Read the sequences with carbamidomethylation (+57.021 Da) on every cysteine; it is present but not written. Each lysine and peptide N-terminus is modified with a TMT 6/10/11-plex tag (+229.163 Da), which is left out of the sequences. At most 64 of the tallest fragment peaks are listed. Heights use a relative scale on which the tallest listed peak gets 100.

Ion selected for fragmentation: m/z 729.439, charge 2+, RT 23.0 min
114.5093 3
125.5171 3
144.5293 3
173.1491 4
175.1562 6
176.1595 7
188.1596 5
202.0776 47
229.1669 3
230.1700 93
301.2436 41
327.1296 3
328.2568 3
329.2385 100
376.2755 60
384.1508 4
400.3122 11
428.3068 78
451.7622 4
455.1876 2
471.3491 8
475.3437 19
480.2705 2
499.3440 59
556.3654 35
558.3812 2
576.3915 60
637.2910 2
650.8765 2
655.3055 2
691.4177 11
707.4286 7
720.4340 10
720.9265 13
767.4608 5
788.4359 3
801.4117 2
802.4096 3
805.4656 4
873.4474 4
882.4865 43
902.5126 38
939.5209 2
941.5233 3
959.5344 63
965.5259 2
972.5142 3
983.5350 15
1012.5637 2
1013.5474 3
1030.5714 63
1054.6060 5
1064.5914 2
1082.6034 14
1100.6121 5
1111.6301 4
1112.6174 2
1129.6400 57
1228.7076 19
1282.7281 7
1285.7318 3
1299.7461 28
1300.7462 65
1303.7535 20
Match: VVAGPNDTVK [almost certain]
Modified residues: only the fixed ones; Elemental formula: C59[13C]8H114N14[15N]2O19; Theoretical neutral mass: 1456.8655 Da; Backbone bonds with an ion: 9 of 9; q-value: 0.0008; Protein: Chaperone protein DnaK (dnaK, A0A0N0ZVN3); Residues: 91-100; Observed mass: 1456.863 Da; Order not shown by the fragments: none
Fragment matches:
114.5093 3 none
125.5171 3 none
144.5293 3 none
173.1491 4 none
175.1562 6 none
176.1595 7 none
188.1596 5 none
202.0776 47 none
229.1669 3 none
230.1700 93 whole tag
301.2436 41 a1
327.1296 3 int. PND
328.2568 3 none
329.2385 100 b1
376.2755 60 y1
384.1508 4 int. GPND
400.3122 11 a2
428.3068 78 b2
451.7622 4 y6++
455.1876 2 none
471.3491 8 a3
475.3437 19 y2
480.2705 2 y7++
499.3440 59 b3
556.3654 35 b4
558.3812 2 y3-H2O
576.3915 60 y3
637.2910 2 none
650.8765 2 none
655.3055 2 none
691.4177 11 y4
707.4286 7 none
720.4340 10 precursor-H2O++
720.9265 13 precursor-NH3++
767.4608 5 b6
788.4359 3 y5-NH3
801.4117 2 none
802.4096 3 none
805.4656 4 y5
873.4474 4 none
882.4865 43 b7
902.5126 38 y6
939.5209 2 none
941.5233 3 y7-H2O
959.5344 63 y7
965.5259 2 b8-H2O
972.5142 3 none
983.5350 15 b8
1012.5637 2 y8-H2O
1013.5474 3 y8-NH3
1030.5714 63 y8
1054.6060 5 a9
1064.5914 2 b9-H2O
1082.6034 14 b9
1100.6121 5 none
1111.6301 4 y9-H2O
1112.6174 2 y9-NH3
1129.6400 57 y9
1228.7076 19 none
1282.7281 7 none
1285.7318 3 none
1299.7461 28 none
1300.7462 65 none
1303.7535 20 none

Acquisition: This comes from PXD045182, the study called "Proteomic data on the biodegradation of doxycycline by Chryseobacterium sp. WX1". Species sampled: Chryseobacterium sp. P567. Recorded for this sample: strain: WX1; material: cells; time: 24 h; medium: doxycycline degradation medium. Protease used: trypsin. Measured on Orbitrap Exploris 480 (HCD).